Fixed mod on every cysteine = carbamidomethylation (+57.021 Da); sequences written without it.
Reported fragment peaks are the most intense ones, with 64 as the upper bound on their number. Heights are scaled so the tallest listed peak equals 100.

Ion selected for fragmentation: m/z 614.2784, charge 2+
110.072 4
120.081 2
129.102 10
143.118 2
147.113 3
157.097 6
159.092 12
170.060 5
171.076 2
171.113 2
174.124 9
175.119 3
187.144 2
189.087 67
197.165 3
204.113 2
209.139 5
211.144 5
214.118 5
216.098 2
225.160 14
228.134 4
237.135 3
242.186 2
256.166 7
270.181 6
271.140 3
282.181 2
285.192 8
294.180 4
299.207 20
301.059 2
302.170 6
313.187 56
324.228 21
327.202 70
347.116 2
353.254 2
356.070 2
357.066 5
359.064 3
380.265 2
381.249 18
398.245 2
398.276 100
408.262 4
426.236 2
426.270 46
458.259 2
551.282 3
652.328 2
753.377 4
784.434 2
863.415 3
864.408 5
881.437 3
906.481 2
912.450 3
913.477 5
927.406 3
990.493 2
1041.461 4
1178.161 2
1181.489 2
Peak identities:
mz,ion
147.113,y1
294.180,y2
551.282,y5
652.328,y6
753.377,y7
881.437,y8
1041.461,y9
347.116,b2
129.102,y1-H2O
864.408,y8-NH3
120.081,immonium F
159.092,immonium W
Match: WCQTTGAEFK [probable, 90%]
Modified residues: only the fixed ones
Chemical formula: C54H78N14O17S
Theoretical neutral mass: 1226.5390 Da
Error: +2.6 ppm
Cleavages seen: 7 of 9
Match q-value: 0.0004
Precursor neutral mass: 1226.542 Da
Residues the ladder does not order: G6-E8

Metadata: The biological source of the sample is Phaffia rhodozyma. Sample conditions: strain: CBS 6938; material: cells; time: 12 h culture; extract: K-ε-GG ubiquitin remnant peptide enrichment. The proteins were cleaved with trypsin. Acquisition details: instrument Q Exactive HF-X, fragmentation HCD.